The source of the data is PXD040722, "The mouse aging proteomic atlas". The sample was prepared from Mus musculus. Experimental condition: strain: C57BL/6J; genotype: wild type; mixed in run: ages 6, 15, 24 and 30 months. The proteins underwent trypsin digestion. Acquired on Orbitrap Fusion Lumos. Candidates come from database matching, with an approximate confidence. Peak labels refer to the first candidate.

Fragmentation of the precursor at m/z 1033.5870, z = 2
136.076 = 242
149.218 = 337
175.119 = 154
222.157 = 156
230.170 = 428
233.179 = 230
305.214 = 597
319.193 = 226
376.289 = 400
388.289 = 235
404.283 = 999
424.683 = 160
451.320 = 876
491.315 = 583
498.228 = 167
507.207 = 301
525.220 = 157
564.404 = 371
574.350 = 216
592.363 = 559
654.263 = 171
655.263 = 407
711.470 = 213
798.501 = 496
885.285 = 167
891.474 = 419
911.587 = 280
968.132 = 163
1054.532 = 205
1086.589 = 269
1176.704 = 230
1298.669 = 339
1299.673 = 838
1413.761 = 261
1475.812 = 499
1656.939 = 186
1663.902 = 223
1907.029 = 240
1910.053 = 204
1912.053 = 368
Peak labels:
| m/z | ion |
|---|---|
| 451.320 | y1+ +K(+304.21) |
| 564.404 | y2+ +L |
| 711.470 | y3+ +F |
| 798.501 | y4+ +S |
| 911.587 | y5+ +L |
| 404.283 | b1+ +(+304.21)-V |
| 491.315 | b2+ +S |
| 592.363 | b3+ +T |
| 891.474 | b6+ +PSD |
| 1054.532 | b7+ +Y |
| 574.350 | b3-H2O+ |
| 376.289 | a1+ |
| 136.076 | immonium Y |
| 305.214 | tag ion |
Possible peptides:
- (+304.21)-VSTPSDYTLSFLK(+304.21) | 99%
Modified residues: a TMTpro tag on the N-terminus and a TMTpro tag on K13 | Calculated monoisotopic mass: 2065.1593 Da | Error: +0.1 ppm | Matched intensity: 48% | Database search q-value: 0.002 | From protein: Menin (Men1, O88559) | Residues: 593-605 | Organism: Mus musculus